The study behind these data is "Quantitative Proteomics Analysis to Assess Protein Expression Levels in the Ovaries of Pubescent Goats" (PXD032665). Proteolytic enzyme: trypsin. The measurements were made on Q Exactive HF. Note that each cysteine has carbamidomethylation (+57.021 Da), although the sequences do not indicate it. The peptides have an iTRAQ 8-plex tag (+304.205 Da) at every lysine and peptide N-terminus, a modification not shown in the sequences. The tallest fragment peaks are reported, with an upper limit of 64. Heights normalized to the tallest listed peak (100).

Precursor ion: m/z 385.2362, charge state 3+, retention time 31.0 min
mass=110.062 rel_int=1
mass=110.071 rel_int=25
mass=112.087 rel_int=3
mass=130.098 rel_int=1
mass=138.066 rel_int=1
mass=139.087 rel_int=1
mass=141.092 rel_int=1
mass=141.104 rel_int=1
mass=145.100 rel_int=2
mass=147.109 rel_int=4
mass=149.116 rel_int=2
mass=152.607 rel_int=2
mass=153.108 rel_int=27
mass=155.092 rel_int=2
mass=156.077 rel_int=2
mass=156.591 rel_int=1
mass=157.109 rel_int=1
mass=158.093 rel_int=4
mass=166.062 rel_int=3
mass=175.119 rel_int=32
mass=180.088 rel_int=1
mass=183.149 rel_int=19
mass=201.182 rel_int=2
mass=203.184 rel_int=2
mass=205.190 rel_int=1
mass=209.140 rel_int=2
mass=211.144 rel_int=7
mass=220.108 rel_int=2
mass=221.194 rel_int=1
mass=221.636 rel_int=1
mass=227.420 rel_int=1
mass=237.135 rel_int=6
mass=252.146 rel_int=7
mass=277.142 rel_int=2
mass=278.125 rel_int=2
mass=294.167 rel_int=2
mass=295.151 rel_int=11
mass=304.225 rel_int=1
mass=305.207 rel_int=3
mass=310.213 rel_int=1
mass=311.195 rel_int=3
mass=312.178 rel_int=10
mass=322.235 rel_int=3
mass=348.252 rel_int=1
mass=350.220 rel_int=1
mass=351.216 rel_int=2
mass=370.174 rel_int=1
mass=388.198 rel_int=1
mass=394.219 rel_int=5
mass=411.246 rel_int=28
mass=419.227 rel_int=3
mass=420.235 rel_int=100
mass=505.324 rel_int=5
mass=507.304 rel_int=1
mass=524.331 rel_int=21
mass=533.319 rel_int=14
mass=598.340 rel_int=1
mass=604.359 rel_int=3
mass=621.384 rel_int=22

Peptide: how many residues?
Residues: 7.

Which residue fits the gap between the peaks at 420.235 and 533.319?
Subtraction gives 113.084, which matches the residue mass of leucine or isoleucine (L/I) (113.084).

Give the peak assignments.
110.071 imm(H) | 112.087 imm(R-NH3) | 156.591 y2²⁺ | 157.109 y1-H2O | 158.093 y1-NH3 | 175.119 y1 | 183.149 int. IP-CO | 209.140 int. VH-CO | 211.144 int. IP | 237.135 int. VH | 294.167 y2-H2O | 295.151 y2-NH3 | 310.213 int. PIV | 311.195 y5²⁺ | 312.178 y2 | 350.220 int. IVH | 394.219 y3-NH3 | 411.246 y3 | 420.235 b1 | 505.324 a2 | 507.304 y4-NH3 | 524.331 y4 | 533.319 b2 | 604.359 y5-NH3 | 621.384 y5

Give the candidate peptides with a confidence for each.
DIPIVHR
Confidence: firm, 99%
Other possibilities: n/a

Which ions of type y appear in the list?
y1, y2, y3, y4 and y5.

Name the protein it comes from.
Signal peptidase complex catalytic subunit SEC11 (SEC11C, G1DFW6), residues 103 to 109 (other genes whose proteins hold it: 3).

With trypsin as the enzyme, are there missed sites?
Missed sites: 0.